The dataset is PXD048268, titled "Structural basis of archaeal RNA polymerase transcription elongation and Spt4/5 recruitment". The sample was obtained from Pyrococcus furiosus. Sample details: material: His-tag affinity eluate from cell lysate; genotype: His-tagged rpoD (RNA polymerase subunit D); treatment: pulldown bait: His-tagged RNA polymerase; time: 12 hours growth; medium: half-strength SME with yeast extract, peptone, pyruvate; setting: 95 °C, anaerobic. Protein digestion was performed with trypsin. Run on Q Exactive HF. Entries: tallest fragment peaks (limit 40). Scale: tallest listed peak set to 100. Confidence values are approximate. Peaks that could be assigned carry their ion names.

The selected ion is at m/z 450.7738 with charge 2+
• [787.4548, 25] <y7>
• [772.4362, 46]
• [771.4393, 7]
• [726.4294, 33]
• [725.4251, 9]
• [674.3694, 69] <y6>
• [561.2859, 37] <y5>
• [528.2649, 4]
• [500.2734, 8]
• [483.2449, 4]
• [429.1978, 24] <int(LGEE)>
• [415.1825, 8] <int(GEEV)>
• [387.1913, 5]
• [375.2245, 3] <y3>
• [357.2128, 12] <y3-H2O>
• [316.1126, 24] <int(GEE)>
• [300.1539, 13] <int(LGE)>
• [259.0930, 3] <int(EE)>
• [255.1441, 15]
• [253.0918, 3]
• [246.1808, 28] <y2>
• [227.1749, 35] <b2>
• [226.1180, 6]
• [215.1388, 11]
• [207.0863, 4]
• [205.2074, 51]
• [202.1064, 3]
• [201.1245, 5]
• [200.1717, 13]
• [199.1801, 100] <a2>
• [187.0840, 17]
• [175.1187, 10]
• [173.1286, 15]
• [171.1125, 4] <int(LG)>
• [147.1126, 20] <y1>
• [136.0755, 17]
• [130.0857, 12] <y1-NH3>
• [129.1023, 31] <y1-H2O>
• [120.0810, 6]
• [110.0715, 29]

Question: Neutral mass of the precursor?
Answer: Mass (neutral) 899.533 Da, computed as (m/z − 1.00728) × 2.

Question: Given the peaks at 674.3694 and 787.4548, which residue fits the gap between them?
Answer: Gap 113.0854: leucine or isoleucine (L/I), residue mass 113.0841.

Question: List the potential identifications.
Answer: ILLGEEVK (near certain, 99%)

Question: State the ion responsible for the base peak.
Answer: The signal at m/z 199.1801 is annotated a2: the first 2 residues (IL), charge 1+, minus CO.